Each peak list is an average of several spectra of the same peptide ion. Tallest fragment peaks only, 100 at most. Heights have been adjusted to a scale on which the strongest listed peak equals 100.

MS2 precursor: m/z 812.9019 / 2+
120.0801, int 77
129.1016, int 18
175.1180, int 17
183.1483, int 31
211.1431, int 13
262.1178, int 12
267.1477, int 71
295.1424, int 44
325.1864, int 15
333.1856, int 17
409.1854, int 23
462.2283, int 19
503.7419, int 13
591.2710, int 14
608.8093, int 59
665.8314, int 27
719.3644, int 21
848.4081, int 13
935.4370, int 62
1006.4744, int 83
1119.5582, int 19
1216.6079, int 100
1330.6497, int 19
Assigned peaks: y11 (1216.6079), y9 (1006.4744), immonium F (120.0801), a2 (267.1477), y8 (935.4370), y11^2 (608.8093), b2 (295.1424), int(PI-28) (183.1483), y12^2 (665.8314), b3 (409.1854), y6 (719.3644), y12 (1330.6497), y10 (1119.5582), y4 (462.2283), y3 (333.1856), y1 (175.1180), int(NPI) (325.1864), y5 (591.2710), int(PI) (211.1431), y9^2 (503.7419), y7 (848.4081), int(FN) (262.1178)
Peptide call: FFNPIASEKEEGTR - confident, 99%
Molecular formula: C72H109N19O24
Bond coverage: 11 of 13
Source protein: Small ribosomal subunit protein bS16 (rpsP, P0A7T3)
Species: Escherichia coli
Order not shown by the fragments: G12-T13

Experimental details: The sample was sourced from Escherichia coli. Fragmentation technique: HCD.